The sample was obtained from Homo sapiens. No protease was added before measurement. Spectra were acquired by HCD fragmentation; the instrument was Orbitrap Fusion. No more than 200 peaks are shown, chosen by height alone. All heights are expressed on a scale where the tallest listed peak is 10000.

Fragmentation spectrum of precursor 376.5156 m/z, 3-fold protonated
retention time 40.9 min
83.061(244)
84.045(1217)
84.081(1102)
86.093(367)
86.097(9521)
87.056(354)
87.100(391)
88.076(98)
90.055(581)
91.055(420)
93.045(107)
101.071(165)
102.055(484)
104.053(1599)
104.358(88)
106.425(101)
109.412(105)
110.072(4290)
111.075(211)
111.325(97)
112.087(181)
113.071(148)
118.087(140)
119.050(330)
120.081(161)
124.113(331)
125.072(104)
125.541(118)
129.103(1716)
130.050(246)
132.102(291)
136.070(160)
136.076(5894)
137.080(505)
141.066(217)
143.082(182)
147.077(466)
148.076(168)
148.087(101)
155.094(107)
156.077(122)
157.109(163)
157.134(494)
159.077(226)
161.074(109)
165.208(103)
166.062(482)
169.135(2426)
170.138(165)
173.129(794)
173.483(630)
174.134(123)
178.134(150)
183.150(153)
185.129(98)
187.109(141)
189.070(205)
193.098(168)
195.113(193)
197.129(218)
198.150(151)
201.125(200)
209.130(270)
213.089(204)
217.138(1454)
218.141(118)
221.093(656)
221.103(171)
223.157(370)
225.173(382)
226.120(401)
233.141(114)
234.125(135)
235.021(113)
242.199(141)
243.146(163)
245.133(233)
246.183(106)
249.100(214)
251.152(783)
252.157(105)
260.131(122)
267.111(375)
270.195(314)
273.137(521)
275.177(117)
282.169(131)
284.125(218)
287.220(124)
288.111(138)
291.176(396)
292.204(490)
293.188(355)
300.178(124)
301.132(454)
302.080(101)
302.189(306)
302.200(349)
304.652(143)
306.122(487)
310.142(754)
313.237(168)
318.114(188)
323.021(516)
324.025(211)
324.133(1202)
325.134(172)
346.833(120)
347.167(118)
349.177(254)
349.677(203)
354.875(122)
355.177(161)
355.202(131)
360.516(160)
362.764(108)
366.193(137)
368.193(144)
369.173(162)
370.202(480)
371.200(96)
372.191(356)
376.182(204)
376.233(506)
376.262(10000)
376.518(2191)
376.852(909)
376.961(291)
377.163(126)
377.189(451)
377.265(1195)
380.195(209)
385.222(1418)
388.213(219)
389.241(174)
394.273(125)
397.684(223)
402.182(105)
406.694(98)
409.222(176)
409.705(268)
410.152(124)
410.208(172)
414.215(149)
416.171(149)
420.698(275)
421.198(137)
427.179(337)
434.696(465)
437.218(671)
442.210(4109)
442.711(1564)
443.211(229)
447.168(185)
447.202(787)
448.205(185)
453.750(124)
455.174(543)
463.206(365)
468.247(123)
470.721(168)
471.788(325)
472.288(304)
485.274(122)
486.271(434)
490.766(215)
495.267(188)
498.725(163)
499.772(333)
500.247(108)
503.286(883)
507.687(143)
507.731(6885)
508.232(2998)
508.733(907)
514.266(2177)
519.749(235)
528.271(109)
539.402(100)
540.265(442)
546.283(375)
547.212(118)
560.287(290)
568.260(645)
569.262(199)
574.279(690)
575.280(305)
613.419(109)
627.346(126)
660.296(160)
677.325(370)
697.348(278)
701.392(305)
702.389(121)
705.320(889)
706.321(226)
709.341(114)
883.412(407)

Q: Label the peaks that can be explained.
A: 86.097 = L/I immonium; 507.731 = y9^2; 136.076 = Y immonium; 110.072 = H immonium; 442.210 = y8^2; 508.232 = y9^2+i; 376.518 = prec^3; 104.053 = M immonium; 442.711 = y8^2+i; 217.138 = a2; 84.045 = E-H2O immonium; 324.133 = internal GEH; 376.852 = prec^3+i; 508.733 = y9^2+2i; 447.202 = y4; 251.152 = internal HI; 310.142 = y3; 437.218 = internal GEHI; 221.093 = internal YG; 568.260 = b5; 90.055 = y1; 455.174 = internal MGEH; 273.137 = internal HY-CO; 137.080 = Y immonium+i; 306.122 = internal GEH-H2O; 102.055 = E immonium; 147.077 = y2; 301.132 = internal HY; 377.189 = prec^3+2i; 540.265 = a5; 883.412 = y8; 87.100 = L/I immonium+i; 267.111 = internal EH; 223.157 = internal HI-CO; 560.287 = y5; 697.348 = y6; 409.705 = b7^2; 349.177 = y6^2; 519.749 = b9^2; 245.133 = b2; 443.211 = y8^2+2i; 388.213 = internal HIH; 249.100 = internal EH-H2O; 111.075 = H immonium+i; 380.195 = internal EHI; 189.070 = internal MG; 349.677 = y6^2+i; 569.262 = b5+i; 318.114 = internal MGE; 448.205 = y4+i; 325.134 = internal GEH+i; 410.208 = b7^2+i; 193.098 = internal YG-CO; 498.725 = y9-H2O^2; 414.215 = internal IHY; 218.141 = a2+i; 161.074 = internal MG-CO; 252.157 = internal HI+i

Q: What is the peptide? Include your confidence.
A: {"LMGEHIHYGA": "99%"}

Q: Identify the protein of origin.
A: Cbp/p300-interacting transactivator 2 (CITED2, Q99967), residues 51 to 60.

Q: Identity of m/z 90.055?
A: The ion y1 gives the peak at m/z 90.055; it corresponds to the last residue (A), charge 1+.